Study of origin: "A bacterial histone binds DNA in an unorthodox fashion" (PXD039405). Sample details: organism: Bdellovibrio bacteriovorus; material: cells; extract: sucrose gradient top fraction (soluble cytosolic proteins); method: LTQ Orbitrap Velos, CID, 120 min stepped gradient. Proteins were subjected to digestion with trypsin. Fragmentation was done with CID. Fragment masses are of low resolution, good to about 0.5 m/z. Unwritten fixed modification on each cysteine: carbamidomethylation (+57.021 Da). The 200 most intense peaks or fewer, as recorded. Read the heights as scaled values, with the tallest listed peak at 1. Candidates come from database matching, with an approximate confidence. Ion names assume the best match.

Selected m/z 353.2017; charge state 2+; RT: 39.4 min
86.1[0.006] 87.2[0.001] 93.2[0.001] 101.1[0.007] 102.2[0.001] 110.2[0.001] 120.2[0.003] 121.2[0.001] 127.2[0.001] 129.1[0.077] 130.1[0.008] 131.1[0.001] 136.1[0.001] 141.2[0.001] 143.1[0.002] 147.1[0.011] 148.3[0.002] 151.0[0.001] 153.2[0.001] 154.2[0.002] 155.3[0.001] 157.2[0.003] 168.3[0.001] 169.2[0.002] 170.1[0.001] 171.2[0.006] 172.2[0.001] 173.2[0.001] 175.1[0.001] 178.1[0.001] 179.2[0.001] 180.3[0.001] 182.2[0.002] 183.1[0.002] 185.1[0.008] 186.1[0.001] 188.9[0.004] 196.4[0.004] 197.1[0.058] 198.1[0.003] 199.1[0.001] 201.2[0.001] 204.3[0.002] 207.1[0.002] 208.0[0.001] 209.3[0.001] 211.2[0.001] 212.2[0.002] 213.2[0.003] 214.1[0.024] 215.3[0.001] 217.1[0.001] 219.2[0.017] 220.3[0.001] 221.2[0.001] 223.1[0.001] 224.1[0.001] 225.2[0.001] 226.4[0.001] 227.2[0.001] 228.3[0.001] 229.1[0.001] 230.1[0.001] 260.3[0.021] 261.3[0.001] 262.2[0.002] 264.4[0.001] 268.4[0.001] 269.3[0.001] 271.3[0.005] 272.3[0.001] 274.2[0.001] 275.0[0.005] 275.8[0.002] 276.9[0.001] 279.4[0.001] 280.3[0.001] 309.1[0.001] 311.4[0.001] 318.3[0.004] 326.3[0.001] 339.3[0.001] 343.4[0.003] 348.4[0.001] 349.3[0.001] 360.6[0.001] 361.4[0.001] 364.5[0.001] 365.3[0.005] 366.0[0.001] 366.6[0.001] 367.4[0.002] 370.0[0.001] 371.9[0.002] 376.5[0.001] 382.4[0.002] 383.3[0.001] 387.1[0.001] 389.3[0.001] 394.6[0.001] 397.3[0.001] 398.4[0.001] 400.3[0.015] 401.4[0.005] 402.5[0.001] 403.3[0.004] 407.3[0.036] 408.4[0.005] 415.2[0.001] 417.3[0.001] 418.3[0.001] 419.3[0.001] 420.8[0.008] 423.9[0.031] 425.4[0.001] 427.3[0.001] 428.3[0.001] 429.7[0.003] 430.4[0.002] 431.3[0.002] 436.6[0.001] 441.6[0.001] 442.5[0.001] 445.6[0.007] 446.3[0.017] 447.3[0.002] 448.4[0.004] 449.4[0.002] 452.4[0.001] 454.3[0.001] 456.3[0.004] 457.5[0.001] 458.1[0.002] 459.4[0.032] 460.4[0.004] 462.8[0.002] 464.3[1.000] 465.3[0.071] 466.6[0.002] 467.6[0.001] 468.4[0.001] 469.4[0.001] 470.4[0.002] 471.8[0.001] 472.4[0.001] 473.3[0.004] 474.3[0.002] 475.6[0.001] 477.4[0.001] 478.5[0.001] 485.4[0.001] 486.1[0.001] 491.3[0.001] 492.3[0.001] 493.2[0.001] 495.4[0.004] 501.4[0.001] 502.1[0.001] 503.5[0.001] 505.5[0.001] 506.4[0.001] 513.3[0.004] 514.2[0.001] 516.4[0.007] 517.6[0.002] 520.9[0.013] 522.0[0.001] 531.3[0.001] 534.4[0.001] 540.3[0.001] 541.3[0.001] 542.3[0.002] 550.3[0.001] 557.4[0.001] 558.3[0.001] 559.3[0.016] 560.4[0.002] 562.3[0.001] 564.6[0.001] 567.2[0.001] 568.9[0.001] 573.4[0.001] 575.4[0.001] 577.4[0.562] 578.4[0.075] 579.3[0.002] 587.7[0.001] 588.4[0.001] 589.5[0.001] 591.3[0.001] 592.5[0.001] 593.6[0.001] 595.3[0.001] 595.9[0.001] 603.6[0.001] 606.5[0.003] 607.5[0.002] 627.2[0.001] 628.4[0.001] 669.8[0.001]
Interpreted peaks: y(2) (260.3), y(3) (407.3), y(4) (464.3), y(5) (577.4), a(3) (214.1), y(3) 13C (408.4), y(4) 13C (465.3), y(5) 13C (578.4)
Peptide: GAIGM(ox)LK, favoured, 70% or GALGM(ox)LK, outside chance, 25%
The sequence fits with Ile and with Leu.
Observed mass: 704.389 Da